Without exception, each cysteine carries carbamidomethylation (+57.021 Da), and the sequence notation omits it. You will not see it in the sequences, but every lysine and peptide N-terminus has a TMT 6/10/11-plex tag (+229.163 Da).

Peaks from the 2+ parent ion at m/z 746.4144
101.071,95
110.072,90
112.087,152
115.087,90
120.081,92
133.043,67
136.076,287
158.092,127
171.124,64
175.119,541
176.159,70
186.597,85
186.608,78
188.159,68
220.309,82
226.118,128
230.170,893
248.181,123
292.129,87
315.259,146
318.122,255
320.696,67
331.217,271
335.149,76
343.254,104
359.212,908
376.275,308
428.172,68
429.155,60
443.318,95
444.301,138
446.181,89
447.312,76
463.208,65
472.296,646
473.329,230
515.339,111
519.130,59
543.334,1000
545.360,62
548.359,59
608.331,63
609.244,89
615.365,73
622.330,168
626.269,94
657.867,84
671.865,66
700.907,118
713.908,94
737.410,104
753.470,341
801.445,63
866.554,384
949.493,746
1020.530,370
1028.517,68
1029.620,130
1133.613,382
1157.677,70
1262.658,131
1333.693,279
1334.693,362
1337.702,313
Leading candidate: ELAPLLYQCR
Est. probability: 99%
Formula: C64[13C]4H111N16[15N]O18S
Theoretical neutral mass: 1490.8118 Da
Precursor error: +1.6 ppm
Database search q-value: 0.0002
Precursor neutral mass: 1490.814 Da
Peak identities: [(175.119, "y1"), (335.149, "y2"), (463.208, "y3"), (626.269, "y4"), (949.493, "y7"), (1020.530, "y8"), (1133.613, "y9"), (359.212, "b1"), (472.296, "b2"), (543.334, "b3"), (753.470, "b5"), (866.554, "b6"), (1029.620, "b7"), (1157.677, "b8"), (158.092, "y1-NH3"), (318.122, "y2-NH3"), (446.181, "y3-NH3"), (609.244, "y4-NH3"), (331.217, "a1"), (444.301, "a2"), (515.339, "a3"), (737.410, "precursor-H2O++"), (292.129, "internal YQ"), (101.071, "imm Q"), (112.087, "imm R-NH3"), (133.043, "imm C(cam)"), (136.076, "imm Y"), (230.170, "cleaved tag")]

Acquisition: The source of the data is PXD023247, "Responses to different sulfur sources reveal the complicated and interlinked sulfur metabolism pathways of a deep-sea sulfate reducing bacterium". Organism(s): Oceanidesulfovibrio marinus. Conditions of this sample: run type: fraction series; strain: CS1; material: cells. Digested with trypsin. For these measurements the instrument was Q Exactive Plus and fragmentation was done by HCD.